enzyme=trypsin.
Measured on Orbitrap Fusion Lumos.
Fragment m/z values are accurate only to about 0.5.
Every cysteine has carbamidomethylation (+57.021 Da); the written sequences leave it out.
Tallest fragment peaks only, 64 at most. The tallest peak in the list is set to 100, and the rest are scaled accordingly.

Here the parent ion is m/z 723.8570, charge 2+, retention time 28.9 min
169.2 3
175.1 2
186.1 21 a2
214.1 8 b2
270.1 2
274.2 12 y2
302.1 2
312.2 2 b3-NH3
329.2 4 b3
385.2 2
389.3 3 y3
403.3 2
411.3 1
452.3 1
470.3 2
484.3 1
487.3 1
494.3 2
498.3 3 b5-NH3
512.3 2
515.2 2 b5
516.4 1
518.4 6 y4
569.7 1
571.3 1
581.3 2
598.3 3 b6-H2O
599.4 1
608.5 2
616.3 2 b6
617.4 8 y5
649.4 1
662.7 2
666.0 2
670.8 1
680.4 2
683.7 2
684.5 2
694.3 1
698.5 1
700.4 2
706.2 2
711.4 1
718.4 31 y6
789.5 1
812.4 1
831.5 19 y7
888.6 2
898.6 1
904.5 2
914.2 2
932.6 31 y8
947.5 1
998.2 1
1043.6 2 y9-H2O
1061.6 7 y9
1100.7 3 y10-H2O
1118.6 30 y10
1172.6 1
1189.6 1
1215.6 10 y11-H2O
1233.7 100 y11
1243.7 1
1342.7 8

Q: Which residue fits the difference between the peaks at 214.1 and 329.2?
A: Taking the difference yields 115.1, in agreement with aspartate (D), residue mass 115.0.

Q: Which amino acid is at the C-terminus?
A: R, that is, arginine.

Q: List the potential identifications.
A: NVDGETITVEDVR
ID confidence: very strong